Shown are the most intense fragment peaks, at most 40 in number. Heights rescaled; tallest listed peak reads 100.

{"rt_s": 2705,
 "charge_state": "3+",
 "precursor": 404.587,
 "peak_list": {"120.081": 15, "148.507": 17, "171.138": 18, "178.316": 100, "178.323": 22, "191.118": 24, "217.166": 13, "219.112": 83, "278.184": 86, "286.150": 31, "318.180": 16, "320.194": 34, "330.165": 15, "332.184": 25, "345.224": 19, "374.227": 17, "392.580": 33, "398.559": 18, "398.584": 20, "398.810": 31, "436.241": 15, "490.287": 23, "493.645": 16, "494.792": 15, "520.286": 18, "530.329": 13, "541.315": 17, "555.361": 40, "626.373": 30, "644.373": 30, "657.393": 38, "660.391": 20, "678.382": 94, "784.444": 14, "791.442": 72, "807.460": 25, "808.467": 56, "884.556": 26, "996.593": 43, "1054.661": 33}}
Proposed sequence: KALVASSPLLGR
Estimated confidence: 99%
Modifications: none
Elemental formula: C54H98N16O15
Calculated mass: 1210.7398 Da
Intensity explained: 31%
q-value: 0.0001
Peak identities: 217.166 is c2, 278.184 is y5^2+, 320.194 is b7-H2O^2+, 345.224 is y3, 398.584 is parent-H2O^3+, 555.361 is y5, 626.373 is z6, 657.393 is b7, 784.444 is z8, 884.556 is c9, 996.593 is z10, 1054.661 is c11

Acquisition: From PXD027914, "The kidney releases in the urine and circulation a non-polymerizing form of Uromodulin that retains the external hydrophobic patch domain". The study asks whether a non-polymerizing form of uromodulin that keeps the external hydrophobic patch (THP+EHP) exists in urine and serum. Uromodulin was immunoprecipitated from human urine (after removing polymerizing THP) or from serum and digested with trypsin or chymotrypsin to map its C terminus by LC-MS/MS with different fragmentation modes. Sample details: organism: Homo sapiens; method: Orbitrap Fusion Lumos, trypsin digest, EThcD. The protein sample was treated with trypsin for digestion. Method used for fragmentation: EThcD.